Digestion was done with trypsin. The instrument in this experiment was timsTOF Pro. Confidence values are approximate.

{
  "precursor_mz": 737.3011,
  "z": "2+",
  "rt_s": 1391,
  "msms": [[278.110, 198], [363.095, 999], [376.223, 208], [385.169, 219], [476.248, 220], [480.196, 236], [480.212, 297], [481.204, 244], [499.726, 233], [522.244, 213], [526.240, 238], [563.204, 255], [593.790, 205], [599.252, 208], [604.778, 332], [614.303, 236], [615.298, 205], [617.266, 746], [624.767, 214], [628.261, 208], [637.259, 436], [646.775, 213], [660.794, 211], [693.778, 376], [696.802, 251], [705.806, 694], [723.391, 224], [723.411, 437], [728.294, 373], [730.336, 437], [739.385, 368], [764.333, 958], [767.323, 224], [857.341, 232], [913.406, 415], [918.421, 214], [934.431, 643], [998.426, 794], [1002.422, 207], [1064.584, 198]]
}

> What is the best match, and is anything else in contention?
SDC[+57.0215]ISFFHGM[+15.9949]EK
Estimated probability: 99%

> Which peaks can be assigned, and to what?
b3 363.095
y6 764.333
y8 998.426
y5 617.266
y8-CH4SO 934.431
y11++ 693.778
precursor-H2O++ 728.294
y4 480.212
b5 563.204
y8++ 499.726
b7 857.341
y5-H2O 599.252

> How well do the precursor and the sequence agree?
From the calculated m/z, 737.3105, an error of -12.7 ppm follows.

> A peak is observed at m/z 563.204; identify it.
m/z 563.204 is b5: the first 5 residues (SDCIS), charge 1+.

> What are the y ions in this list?
y4, y5, y6, y8 and y11.

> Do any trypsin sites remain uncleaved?
No.